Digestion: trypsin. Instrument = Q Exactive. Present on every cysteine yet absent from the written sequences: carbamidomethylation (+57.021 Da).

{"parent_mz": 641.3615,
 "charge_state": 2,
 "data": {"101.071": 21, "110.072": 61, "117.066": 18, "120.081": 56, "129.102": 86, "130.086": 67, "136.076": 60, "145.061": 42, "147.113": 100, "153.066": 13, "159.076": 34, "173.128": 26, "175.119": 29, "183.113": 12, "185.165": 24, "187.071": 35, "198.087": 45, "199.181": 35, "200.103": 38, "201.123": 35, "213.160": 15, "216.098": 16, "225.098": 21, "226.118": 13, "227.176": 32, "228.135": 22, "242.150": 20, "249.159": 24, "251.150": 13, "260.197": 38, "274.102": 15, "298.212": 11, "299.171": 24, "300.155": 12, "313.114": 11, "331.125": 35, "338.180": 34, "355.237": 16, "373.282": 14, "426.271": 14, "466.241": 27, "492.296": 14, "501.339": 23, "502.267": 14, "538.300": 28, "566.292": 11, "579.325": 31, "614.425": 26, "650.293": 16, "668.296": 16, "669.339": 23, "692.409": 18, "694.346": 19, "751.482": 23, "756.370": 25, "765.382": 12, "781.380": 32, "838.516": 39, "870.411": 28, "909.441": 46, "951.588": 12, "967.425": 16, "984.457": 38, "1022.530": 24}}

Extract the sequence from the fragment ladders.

The precursor, m/z 641.3615 with charge state 2+, has neutral mass 1280.708 Da.

From the C-terminus, the y series, with water plus one proton (19.018) as its origin:
y1 147.113: +128.095 = K
y2 260.197: +113.084 = L/I
y3 373.282: +113.085 = L/I
y4 501.339: +128.057 = Q
y5 614.425: +113.086 = L/I
y6 751.482: +137.057 = H
y7 838.516: +87.034 = S
From the final y ion to the full peptide (MH+): 443.20 = a stretch of undetermined residues

Beginning at a proton (1.007), read the b ions from the N-terminus:
b2 145.061: +144.054 = a mass that would fit G + S
b3 216.098: +71.037 = A
b4 331.125: +115.027 = D
b? 668.296: +337.171 = a stretch of undetermined residues
b? 781.380: +113.084 = L/I
b? 909.441: +128.061 = Q
b? 1022.530: +113.089 = L/I
Delta mass, final b ion to full peptide (MH+ minus water): 241.18 = a mass that would fit K + L/I

b 331.125 plus y 838.516 differs from the neutral mass plus two protons by 113.08 = L/I

These steps get as far as (144.054 Da)ADLSHLQLLK, leaving the gaps open. L stands for leucine or isoleucine, which have the same mass.

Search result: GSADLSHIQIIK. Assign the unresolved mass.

Gap 144.054 -> GS (144.053)
Total: 1280.709 Da calculated, 1280.708 Da from the precursor.

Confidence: confident, 99%
Identified fragments: 101.071 imm. Q | 110.072 imm. H | 117.066 a2 | 129.102 y1-H2O | 130.086 y1-NH3 | 145.061 b2 | 147.113 y1 | 198.087 b3-H2O | 216.098 b3 | 260.197 y2 | 274.102 int SAD | 300.155 int ADL | 313.114 b4-H2O | 331.125 b4 | 338.180 int LSH | 355.237 int IQI | 373.282 y3 | 466.241 int SHIQ | 492.296 int HIQI | 501.339 y4 | 614.425 y5 | 650.293 b7-H2O | 668.296 b7 | 751.482 y6 | 781.380 b8 | 838.516 y7 | 909.441 b9 | 1022.530 b10